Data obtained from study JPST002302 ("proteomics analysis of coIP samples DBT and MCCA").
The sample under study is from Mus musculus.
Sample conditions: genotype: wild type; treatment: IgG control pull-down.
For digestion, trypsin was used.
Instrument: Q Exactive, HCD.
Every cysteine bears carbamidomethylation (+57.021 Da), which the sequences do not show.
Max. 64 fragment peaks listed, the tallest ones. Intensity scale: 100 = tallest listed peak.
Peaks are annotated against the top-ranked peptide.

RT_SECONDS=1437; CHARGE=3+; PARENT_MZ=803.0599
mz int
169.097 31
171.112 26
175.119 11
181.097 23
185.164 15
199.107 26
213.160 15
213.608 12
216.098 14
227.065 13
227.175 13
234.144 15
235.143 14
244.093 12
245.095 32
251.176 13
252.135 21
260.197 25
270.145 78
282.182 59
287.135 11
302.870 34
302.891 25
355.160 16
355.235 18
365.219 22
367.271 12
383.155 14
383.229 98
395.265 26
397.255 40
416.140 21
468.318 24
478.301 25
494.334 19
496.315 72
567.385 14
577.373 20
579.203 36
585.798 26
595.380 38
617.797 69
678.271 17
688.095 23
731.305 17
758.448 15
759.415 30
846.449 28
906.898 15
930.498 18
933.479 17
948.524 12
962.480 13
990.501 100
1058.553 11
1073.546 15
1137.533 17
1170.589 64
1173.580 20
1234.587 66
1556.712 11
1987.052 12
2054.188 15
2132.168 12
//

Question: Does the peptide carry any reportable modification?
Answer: Yes; oxidation on M13.

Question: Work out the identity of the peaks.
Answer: 260.197 -> y(2) +LK; 397.255 -> y(3) +H; 759.415 -> y(6) +SFQ; 846.449 -> y(7) +S; 933.479 -> y(8) +S; 990.501 -> y(9) +G; 1137.533 -> y(10) +M[Oxidation]; 1234.587 -> y(11) +P; 617.797 -> y(11)++; 906.898 -> y(16)++; 199.107 -> b(2) +TP; 270.145 -> b(3) +A; 383.229 -> b(4) +L; 496.315 -> b(5) +I; 595.380 -> b(6) +V; 758.448 -> b(7) +Y; 930.498 -> b(9) +GD; 1058.553 -> b(10) +Q; 1173.580 -> b(11) +D; 1170.589 -> y(11)-CH4SO; 585.798 -> y(11)-CH4SO++; 181.097 -> b(2)-H2O; 252.135 -> b(3)-H2O; 365.219 -> b(4)-H2O; 478.301 -> b(5)-H2O; 577.373 -> b(6)-H2O; 171.112 -> a(2); 355.235 -> a(4); 468.318 -> a(5); 567.385 -> a(6); 169.097 -> int. PA; 185.164 -> int. IV-CO; 213.160 -> int. IV; 216.098 -> int. DQ-CO; 227.175 -> int. LI; 244.093 -> int. DQ; 245.095 -> int. PM[Oxidation]; 282.182 -> int. PAL; 395.265 -> int. PALI; 416.140 -> int. GDQD; 494.334 -> int. PALIV

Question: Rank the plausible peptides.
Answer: TPALIVYGDQDPM[Oxidation]GSSSFQHLK
Reliability: very high

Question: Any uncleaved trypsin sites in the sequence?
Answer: No, none.

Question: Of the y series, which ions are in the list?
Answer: y2, y3, y6, y7, y8, y9, y10, y11 and y16.

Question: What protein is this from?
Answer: Putative protein-lysine deacylase ABHD14B (Abhd14b, Q8VCR7), residues 152 to 173.